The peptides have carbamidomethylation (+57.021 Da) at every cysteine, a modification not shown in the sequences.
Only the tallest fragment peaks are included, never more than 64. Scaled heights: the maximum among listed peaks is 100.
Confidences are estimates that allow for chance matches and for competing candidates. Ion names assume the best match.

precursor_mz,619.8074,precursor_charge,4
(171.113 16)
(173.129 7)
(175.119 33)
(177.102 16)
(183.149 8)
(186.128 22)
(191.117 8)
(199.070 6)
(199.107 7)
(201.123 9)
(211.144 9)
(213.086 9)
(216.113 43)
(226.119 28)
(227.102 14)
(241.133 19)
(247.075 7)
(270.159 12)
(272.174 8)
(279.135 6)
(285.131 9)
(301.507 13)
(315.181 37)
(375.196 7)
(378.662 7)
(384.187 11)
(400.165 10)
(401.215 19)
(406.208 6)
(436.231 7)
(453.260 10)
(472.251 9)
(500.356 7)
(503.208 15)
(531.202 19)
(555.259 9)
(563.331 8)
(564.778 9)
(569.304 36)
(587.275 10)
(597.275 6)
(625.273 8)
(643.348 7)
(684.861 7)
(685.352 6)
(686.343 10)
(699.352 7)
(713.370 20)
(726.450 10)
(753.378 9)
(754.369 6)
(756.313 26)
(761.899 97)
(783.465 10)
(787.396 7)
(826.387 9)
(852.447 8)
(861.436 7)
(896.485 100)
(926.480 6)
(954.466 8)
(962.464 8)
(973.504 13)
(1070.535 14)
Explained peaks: y1 +R (175.119); y3 +PE (401.215); y4 +A (472.251); y5 +P (569.304); y9 (1070.535); y12^2 +AAR (684.861); y13^2 +G (713.370); y14^2 +P (761.899); b2 +MD (247.075); b4 +FH (531.202); b6 +PQ (756.313); b6^2 (378.662); y3-17 (384.187); y6-17 (699.352); y14-17^2 (753.378); a4 (503.208); PGA internal (226.119); DFH internal (400.165); PGAAR internal (453.260)
Proposed peptide: MDFHPQPTPGAARPWAFPAPER
Confidence in the match: almost certain
Calculated mass: 2475.1906 Da
Mass error: +4.0 ppm
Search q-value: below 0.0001
Observed mass: 2475.200 Da

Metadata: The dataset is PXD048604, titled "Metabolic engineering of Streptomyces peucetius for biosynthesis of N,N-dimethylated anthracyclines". Organism of origin: Streptomyces peucetius subsp. caesius. The peptides come from proteins digested with trypsin. Which instrument and fragmentation? Q Exactive HF and HCD.